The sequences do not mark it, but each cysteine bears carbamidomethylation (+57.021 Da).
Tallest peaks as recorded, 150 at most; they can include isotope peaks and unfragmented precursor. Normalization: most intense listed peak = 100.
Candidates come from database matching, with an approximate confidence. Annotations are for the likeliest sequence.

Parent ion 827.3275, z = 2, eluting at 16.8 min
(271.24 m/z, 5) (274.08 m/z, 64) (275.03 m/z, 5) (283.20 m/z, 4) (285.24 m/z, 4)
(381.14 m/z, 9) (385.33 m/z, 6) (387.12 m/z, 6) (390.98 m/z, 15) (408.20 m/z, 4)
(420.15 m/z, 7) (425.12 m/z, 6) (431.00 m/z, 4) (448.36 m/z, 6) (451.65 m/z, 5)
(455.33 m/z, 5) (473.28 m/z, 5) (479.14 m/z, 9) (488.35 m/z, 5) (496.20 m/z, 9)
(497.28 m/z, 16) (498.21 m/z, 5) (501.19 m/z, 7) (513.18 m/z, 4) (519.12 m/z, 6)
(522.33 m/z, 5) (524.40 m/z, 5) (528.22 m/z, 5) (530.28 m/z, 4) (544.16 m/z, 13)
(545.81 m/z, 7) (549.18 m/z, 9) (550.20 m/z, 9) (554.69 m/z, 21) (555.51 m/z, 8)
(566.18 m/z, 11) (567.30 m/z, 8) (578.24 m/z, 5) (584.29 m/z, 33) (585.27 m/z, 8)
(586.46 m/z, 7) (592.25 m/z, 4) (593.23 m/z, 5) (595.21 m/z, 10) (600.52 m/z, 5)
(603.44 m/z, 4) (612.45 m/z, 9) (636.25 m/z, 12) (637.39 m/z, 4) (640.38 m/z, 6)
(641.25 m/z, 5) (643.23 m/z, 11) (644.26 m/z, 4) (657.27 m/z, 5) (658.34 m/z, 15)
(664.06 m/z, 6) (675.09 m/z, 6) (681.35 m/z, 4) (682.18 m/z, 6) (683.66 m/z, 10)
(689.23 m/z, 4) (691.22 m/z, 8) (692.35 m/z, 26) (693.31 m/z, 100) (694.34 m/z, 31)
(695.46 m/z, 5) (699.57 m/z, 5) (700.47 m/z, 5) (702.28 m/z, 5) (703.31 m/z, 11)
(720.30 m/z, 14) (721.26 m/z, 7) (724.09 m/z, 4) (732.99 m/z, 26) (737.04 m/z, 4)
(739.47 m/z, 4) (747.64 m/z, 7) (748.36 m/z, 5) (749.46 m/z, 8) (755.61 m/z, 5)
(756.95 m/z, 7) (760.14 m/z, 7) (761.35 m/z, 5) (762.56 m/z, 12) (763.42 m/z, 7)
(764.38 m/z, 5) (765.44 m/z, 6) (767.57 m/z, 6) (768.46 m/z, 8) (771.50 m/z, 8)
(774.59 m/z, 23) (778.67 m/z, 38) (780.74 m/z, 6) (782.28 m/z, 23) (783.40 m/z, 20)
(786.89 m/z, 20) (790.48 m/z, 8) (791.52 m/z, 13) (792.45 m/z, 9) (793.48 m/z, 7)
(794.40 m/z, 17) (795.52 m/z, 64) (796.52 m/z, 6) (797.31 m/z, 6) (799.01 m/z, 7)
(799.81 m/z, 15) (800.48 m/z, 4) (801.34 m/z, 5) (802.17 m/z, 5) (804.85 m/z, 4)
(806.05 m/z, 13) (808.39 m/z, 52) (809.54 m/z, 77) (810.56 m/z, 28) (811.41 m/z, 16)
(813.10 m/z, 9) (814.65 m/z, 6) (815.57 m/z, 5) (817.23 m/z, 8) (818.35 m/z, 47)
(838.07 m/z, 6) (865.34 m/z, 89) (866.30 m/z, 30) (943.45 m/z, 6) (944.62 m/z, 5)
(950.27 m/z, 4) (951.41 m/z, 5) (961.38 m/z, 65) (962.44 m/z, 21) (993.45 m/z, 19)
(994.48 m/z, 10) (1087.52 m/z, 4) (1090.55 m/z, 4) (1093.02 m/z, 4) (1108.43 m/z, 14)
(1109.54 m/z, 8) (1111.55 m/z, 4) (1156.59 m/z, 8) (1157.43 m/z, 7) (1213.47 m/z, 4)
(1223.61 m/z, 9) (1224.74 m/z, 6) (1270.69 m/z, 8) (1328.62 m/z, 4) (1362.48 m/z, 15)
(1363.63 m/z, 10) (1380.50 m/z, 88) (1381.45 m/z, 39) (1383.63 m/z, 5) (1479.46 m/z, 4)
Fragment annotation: y2 274.08, y4 549.18, y5 636.25, y6 693.31, y7 808.39, y8 865.34, y9 993.45, y9++ 497.28, y10 1108.43, y10++ 554.69, y11 1223.61, y11++ 612.45, y12 1383.63, y12++ 692.35, b2 271.24, b8 961.38, b12 1380.50, b13 1479.46, y10-H2O 1090.55, b4-H2O 528.22, b5-H2O 643.23, b8-H2O 943.45, b12-H2O 1362.48, p-H2O++ 818.35, y5 isotope 637.39, b5-H2O isotope 644.26, y6 isotope 694.34, y8 isotope 866.30, b8 isotope 962.44, y9 isotope 994.48, y10 isotope 1109.54, y11 isotope 1224.74, b12-H2O isotope 1363.63, b12 isotope 1381.45
Matches:
1. [Formyl]-IECDDKGDGSCDVR | 90%
Molecular formula: C62H100N20O29S2; Precursor mass error: -0.1 ppm; Matched intensity: 44%; Precursor neutral mass: 1652.640 Da; Order not fixed by the main ion series: I1-E2, C11-D12

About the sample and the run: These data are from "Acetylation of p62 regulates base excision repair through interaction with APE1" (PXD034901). The origin of the sample is Homo sapiens. Conditions of this sample: material: cells; genotype: Flag-p62 K264Q (acetylation-mimic) expression; treatment: pull-down bait Flag-p62-K264Q; extract: Flag-M2 affinity purification. Proteins were subjected to digestion with trypsin. Fragmentation: CID; instrument: LTQ Orbitrap Elite. MS2 resolution: low (0.5 m/z tolerance).